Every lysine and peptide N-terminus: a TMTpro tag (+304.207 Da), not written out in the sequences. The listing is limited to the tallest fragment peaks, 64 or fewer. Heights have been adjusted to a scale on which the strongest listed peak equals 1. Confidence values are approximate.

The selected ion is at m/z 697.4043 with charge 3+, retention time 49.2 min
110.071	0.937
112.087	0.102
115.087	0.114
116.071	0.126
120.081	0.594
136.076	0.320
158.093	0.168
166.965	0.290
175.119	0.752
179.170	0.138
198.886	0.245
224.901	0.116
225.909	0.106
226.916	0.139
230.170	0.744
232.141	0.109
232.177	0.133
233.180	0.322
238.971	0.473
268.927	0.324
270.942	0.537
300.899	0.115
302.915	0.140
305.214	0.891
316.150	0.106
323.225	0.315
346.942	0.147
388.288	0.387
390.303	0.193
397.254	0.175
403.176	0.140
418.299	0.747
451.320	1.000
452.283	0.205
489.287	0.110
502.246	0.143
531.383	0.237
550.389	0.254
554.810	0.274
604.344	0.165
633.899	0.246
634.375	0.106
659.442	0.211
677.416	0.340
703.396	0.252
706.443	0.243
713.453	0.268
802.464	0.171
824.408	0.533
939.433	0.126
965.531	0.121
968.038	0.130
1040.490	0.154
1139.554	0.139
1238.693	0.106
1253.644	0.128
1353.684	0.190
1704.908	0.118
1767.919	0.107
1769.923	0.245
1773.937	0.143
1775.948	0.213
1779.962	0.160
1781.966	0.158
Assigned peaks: 175.119 -> y1 +R | 824.408 -> y7 | 939.433 -> y8 +D | 1040.490 -> y9 +T | 1139.554 -> y10 +V | 1353.684 -> y12 +TI | 633.899 -> b6^2 | 158.093 -> y1-NH3 | 112.087 -> imm. R-NH3 | 120.081 -> imm. F | 305.214 -> cleaved tag
Possible peptides:
#1 KTIVTDVFQGSMR (99%)
Precursor error: +2.9 ppm
Share of listed intensity explained: 23%
From protein: Ubiquitin carboxyl-terminal hydrolase 39 (USP39, Q53GS9)
Observed mass: 2089.191 Da

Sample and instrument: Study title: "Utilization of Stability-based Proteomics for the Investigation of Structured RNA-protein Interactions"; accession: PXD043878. The biological source of the sample is Homo sapiens. Conditions of this sample: strain: LNCaP; material: nuclear lysate. enzyme=trypsin. Acquisition details: instrument Orbitrap Exploris 480, fragmentation HCD.